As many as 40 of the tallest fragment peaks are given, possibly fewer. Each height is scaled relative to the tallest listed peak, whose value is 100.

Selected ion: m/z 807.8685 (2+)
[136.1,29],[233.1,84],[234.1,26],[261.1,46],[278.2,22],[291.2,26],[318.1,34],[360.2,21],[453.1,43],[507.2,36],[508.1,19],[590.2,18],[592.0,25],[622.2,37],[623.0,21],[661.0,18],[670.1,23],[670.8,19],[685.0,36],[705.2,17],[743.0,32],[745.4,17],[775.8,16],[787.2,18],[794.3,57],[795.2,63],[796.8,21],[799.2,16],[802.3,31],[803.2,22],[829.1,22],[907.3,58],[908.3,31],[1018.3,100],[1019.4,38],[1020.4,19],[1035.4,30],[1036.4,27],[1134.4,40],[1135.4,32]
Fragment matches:
ion	m/z
y3	291.2
b3	318.1
y7-H2O++	360.2
a4	453.1
y5	507.2
y6	622.2
y8	794.3
y9	907.3
y9 M+1	908.3
y10	1035.4
y11	1134.4
y11 M+1	1135.4
Shortlist: {"YGPYVQLGDDSEGSK": "confident, 99%"}
Mods: none
Precursor mass error: +0.9 ppm
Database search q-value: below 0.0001
Organism: Trichodesmium erythraeum
Neutral mass: 1613.722 Da
Order not shown by the fragments: Y1-P3, G8-D9, S11-E12, G13-K15

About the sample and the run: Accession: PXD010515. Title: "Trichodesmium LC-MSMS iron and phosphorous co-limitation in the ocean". Sampled organism(s): Trichodesmium erythraeum IMS101. The protease here was trypsin. Data acquired on Orbitrap Fusion. Fragment masses are of low resolution, good to about 0.5 m/z.